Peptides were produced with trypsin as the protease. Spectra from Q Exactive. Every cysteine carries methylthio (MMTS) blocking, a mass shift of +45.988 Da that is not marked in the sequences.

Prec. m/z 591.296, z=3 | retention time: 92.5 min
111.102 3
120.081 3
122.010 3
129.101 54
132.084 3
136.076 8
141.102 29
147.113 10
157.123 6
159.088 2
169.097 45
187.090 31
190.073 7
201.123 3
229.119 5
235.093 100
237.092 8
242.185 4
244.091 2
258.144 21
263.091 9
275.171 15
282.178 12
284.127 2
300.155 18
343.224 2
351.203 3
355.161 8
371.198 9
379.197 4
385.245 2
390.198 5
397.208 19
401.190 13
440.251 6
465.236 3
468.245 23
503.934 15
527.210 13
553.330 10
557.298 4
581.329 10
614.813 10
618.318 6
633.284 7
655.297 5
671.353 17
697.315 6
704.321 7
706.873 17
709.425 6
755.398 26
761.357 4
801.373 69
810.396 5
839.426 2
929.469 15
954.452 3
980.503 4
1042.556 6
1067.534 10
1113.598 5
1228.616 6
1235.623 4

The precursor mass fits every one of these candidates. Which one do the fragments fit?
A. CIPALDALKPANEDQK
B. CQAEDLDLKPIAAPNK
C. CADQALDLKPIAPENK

The answer is A, CIPALDALKPANEDQK.

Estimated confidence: 99%
Assigned peaks:
| m/z | ion |
|---|---|
| 147.11 | y1 +K |
| 275.17 | y2 +Q |
| 390.20 | y3 +D |
| 633.28 | y5 +NE |
| 704.32 | y6 +A |
| 801.37 | y7 +P |
| 401.19 | y7(2+) |
| 929.47 | y8 +K |
| 465.24 | y8(2+) |
| 1042.56 | y9 +L |
| 1113.60 | y10 +A |
| 557.30 | y10(2+) |
| 1228.62 | y11 +D |
| 614.81 | y11(2+) |
| 671.35 | y12(2+) +L |
| 706.87 | y13(2+) +A |
| 755.40 | y14(2+) +P |
| 503.93 | y14(3+) |
| 263.09 | b2 +CI |
| 129.10 | y1-H2O |
| 258.14 | y2-NH3 |
| 187.09 | y3-NH3(2+) |
| 1235.62 | b12-H2O |
| 618.32 | b12-H2O(2+) |
| 122.01 | a1 |
| 235.09 | a2 |
| 141.10 | int(PA-CO) |
| 169.10 | int(PA) |
| 201.12 | int(LD-CO) |
| 229.12 | int(LD) |
| 242.19 | int(LK) |
| 244.09 | int(NE) |
| 300.16 | int(ALD) |
| 397.21 | int(PALD) |
| 468.25 | int(PALDA) |
| 527.21 | int(PANED) |
| 581.33 | int(PALDAL) |